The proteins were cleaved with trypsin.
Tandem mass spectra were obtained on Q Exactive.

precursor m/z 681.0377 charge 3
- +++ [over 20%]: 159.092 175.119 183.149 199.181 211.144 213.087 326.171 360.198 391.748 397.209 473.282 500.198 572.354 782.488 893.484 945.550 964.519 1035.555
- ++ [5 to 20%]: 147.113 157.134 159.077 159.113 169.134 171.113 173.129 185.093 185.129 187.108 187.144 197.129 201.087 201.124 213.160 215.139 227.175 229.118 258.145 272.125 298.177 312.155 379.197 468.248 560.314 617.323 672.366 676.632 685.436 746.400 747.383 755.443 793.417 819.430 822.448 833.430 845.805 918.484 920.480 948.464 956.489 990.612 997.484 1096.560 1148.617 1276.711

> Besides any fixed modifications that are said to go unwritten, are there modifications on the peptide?
The answer is no.

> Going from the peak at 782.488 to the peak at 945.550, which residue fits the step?
That is a gap of 163.062, so it matches tyrosine (Y) (residue mass 163.063).

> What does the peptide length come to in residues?
19 amino acid residues.

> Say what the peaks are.
y1 at 175.119, y3 at 360.198, y4 at 473.282, y5 at 572.354, y6 at 685.436, y7 at 782.488, y7(2+) at 391.748, y8 at 945.550, y18(2+) at 964.519, b2 at 227.175, b10 at 997.484, b11 at 1096.560, a2 at 199.181, internal AEA at 272.125, internal PGTED at 500.198

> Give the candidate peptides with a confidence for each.
LLAEAPGTEDVYPLVLGQR [high, 99%]

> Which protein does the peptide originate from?
Non-ribosomal peptide synthase (MXAN_4596, Q1D3K9), residues 1588 to 1606.

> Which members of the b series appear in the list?
b2, b10 and b11.

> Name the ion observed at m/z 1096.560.
Ion: b11. m/z: 1096.560. Corresponds to the first 11 residues (LLAEAPGTEDV), charge 1+.